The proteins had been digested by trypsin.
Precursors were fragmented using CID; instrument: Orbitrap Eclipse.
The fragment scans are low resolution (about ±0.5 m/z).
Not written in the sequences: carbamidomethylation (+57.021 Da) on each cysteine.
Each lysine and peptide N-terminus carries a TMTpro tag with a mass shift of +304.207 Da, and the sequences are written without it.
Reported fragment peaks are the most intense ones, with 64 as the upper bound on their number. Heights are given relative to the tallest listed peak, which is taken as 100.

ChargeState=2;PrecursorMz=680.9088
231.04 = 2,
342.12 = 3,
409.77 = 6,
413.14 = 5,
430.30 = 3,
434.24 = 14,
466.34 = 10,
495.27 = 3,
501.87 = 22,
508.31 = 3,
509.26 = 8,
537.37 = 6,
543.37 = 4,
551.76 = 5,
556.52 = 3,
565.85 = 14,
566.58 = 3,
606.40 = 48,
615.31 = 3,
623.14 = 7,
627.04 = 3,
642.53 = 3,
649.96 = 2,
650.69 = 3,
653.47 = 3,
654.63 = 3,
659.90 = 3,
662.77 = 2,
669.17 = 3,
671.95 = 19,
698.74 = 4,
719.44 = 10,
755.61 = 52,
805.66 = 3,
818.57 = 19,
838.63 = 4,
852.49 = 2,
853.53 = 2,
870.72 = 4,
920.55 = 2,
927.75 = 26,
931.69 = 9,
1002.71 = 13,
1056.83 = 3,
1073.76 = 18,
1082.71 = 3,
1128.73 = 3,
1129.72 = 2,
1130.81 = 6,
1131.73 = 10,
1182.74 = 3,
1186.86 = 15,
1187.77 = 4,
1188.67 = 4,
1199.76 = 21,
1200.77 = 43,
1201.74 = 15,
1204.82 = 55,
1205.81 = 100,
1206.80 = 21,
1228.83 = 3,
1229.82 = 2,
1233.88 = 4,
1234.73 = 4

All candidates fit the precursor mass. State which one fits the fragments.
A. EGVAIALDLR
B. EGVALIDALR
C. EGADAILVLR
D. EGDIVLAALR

D, EGDIVLAALR.

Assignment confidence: 99%
Peak identities: 755.61 (y7), 606.40 (b3), 927.75 (y9), 818.57 (b5), 671.95 (parent-H2O^2), 1073.76 (b8), 1186.86 (b9), 434.24 (b1), 1002.71 (b7), 719.44 (b4), 931.69 (b6), 870.72 (y8), 1187.77 (b9 isotope), 430.30 (y4), 642.53 (y6), 853.53 (y8-NH3)